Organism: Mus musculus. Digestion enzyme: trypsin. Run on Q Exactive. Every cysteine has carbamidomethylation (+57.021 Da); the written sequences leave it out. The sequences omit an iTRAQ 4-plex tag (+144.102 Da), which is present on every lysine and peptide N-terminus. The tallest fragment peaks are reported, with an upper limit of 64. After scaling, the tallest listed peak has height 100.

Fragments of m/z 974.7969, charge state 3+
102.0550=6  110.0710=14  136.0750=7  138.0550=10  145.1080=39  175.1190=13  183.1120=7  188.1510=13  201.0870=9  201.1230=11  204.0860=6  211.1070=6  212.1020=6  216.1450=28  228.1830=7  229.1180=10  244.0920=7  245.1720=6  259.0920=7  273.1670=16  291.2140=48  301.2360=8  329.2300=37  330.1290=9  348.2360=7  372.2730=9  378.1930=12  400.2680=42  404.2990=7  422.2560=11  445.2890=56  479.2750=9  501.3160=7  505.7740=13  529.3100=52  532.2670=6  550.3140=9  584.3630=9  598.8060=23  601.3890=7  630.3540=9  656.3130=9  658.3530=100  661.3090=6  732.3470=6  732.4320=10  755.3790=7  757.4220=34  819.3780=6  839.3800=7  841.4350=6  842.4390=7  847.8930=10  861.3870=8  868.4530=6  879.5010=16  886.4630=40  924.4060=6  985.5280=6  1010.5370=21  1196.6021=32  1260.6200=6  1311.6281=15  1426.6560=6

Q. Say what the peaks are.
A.
| m/z | ion |
|---|---|
| 291.21 | y1 +K |
| 348.24 | y2 +G |
| 445.29 | y3 +P |
| 601.39 | y4 +R |
| 732.43 | y5 +M |
| 879.50 | y6 +F |
| 1010.54 | y7 +M |
| 505.77 | y7++ |
| 1196.60 | y9 +GE |
| 598.81 | y9++ |
| 1311.63 | y10 +D |
| 656.31 | y10++ |
| 1426.66 | y11 +D |
| 819.38 | y13++ +PN |
| 847.89 | y14++ +G |
| 216.15 | b1 +A |
| 329.23 | b2 +L |
| 400.27 | b3 +A |
| 529.31 | b4 +E |
| 658.35 | b5 +E |
| 757.42 | b6 +V |
| 886.46 | b7 +E |
| 985.53 | b8 +V |
| 584.36 | y4-NH3 |
| 839.38 | y14-NH3++ |
| 868.45 | b7-H2O |
| 188.15 | a1 |
| 301.24 | a2 |
| 372.27 | a3 |
| 501.32 | a4 |
| 630.35 | a5 |
| 201.09 | int. AE |
| 201.12 | int. EV-CO |
| 211.11 | int. EV-H2O |
| 212.10 | int. PN |
| 229.12 | int. EV |
| 244.09 | int. QD |
| 259.09 | int. EE |
| 330.13 | int. AEE |
| 532.27 | int. FMRP |
| 102.06 | imm(E) |
| 145.11 | intact tag |

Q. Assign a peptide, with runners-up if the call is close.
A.
1) ALAEEVEVQDGPNDDGEMFMRPGK - 0.99

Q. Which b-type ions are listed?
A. b1, b2, b3, b4, b5, b6, b7 and b8.